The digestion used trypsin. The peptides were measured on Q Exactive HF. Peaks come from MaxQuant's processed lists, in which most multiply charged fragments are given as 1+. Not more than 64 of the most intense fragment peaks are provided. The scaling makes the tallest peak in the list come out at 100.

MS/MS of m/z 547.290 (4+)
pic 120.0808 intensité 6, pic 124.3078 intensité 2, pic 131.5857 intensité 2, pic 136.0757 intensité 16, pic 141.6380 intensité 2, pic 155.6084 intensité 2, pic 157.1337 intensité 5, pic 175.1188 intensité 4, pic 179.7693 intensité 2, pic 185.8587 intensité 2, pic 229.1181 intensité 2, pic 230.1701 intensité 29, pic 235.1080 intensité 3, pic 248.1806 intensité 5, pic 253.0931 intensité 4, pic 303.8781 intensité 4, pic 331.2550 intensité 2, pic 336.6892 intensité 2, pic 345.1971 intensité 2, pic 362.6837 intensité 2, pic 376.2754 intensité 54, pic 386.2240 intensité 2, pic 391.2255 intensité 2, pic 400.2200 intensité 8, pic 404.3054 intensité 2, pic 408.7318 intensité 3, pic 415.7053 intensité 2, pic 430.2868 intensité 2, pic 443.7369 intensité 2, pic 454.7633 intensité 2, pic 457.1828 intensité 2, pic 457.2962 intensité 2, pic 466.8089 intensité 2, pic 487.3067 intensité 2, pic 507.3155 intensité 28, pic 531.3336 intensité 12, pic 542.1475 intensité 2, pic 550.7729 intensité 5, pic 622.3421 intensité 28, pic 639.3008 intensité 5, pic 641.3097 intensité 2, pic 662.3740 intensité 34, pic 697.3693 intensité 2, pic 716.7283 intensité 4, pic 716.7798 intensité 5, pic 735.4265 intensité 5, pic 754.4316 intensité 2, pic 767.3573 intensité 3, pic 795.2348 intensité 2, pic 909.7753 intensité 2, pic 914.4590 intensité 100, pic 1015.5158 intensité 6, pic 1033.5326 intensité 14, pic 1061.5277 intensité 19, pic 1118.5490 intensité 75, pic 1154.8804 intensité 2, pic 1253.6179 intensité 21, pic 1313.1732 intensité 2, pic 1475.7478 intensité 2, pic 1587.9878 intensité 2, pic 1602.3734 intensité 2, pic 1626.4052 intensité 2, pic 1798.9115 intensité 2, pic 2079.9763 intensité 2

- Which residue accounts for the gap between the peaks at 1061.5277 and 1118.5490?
  Measured gap 57.0213 versus residue mass 57.0215: a match to glycine (G).

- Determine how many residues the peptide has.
  Number of residues: 15.

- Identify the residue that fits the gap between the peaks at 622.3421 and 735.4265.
  A difference of 113.0844 is observed; it matches leucine or isoleucine (L/I), residue mass 113.0841.

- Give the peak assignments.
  {"376.2754": "y1", "507.3155": "y2", "622.3421": "y3", "735.4265": "y4", "430.2868": "b2", "531.3336": "b3", "662.3740": "b4", "400.2200": "b5^2", "914.4590": "b6", "1061.5277": "b7", "1118.5490": "b8", "641.3097": "b9^2", "550.7729": "b8-H2O^2", "1033.5326": "a7", "229.1181": "int. LD", "253.0931": "int. HD", "457.1828": "int. STMH", "120.0808": "imm. F", "136.0757": "imm. Y", "230.1701": "intact tag"}

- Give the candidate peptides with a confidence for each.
  [+229.1629]-ISTMHDFGYVALDMK[+229.1629]
How sure: 99%